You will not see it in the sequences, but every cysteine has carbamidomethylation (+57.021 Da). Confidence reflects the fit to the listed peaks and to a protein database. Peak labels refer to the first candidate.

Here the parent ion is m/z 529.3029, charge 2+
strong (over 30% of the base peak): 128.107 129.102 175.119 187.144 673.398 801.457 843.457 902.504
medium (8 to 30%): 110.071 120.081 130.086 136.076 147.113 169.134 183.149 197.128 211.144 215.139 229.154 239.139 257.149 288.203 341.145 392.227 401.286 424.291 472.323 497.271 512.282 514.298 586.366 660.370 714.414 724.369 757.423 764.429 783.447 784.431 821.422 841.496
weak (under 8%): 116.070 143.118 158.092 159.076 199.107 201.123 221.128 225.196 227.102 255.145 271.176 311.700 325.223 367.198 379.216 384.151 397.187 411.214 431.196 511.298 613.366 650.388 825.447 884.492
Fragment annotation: y1 (175.119), y2 (288.203), y3 (401.286), y4 (472.323), y5 (586.366), y6 (673.398), y7 (801.457), y8 (902.504), b2 (257.149), y1-NH3 (158.092), y2-NH3 (271.176), y7-H2O (783.447), y7-NH3 (784.431), y7-H2O++ (392.227), y8-H2O (884.492), b2-H2O (239.139), b3-H2O (367.198), a1 (128.107), a2 (229.154)
ID: [+42.0106]-ITQSNAILR
Match probability: 99%
Competing matches: nothing close
Mods: acetylation on the N-terminus
Chemical formula: C45H80N14O15
Backbone bonds with an ion: 8 of 8
Order not shown by the fragments: none

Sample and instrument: Sample source (organism): Homo sapiens. Experimental condition: clinical group: histologically normal; time: adult; material: urinary bladder; extract: SDS-PAGE gel protein fractionation; method: gel fractionation, LTQ Orbitrap Elite; fraction: 19. The digest was prepared with trypsin. Fragmentation used: HCD.